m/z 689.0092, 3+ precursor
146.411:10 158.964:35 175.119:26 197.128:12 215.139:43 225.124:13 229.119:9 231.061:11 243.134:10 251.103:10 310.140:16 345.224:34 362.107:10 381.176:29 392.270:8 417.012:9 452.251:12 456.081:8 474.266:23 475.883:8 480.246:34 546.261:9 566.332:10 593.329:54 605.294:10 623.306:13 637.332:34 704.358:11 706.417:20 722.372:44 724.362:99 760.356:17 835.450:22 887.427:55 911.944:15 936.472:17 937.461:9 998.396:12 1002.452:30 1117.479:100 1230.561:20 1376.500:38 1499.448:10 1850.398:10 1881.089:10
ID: ELPPDAVLIDDYSYEGLR - high
Explained intensity: 74%
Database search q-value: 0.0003
From protein: Uncharacterized protein (NVIE_014240, A0A060HGA7)
Residues the ladder does not order: E1-L2, P3-A6, G16-L17
Ion assignments: 175.119: y1; 345.224: y3; 474.266: y4; 637.332: y5; 724.362: y6; 887.427: y7; 1002.452: y8; 1117.479: y9; 1230.561: y10; 911.944: y16²⁺; 243.134: b2; 623.306: b6; 722.372: b7; 835.450: b8; 225.124: b2-H2O; 605.294: b6-H2O; 704.358: b7-H2O; 215.139: a2; 229.119: ID internal; 231.061: DD internal; 251.103: YS internal; 310.140: PPD internal; 381.176: PPDA internal; 480.246: PPDAV internal; 593.329: PPDAVL internal

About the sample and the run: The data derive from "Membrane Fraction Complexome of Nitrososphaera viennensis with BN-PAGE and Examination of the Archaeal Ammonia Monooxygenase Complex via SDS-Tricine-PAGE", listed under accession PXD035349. The sample is from Nitrososphaera viennensis EN76. Membrane fractions were isolated by ultracentrifugation, solubilised with DDM and separated by 3-12% BN-PAGE or 15% SDS-Tricine-PAGE. Gel bands were reduced, alkylated and digested with trypsin, chymotrypsin or GluC, then desalted on C18 StageTips. Analysis by nanoLC-MS/MS on a Q Exactive HF-X with HCD. Protease used: trypsin. These are deconvoluted peaks, so an ion of higher charge, the precursor included, can appear at its 1+ m/z.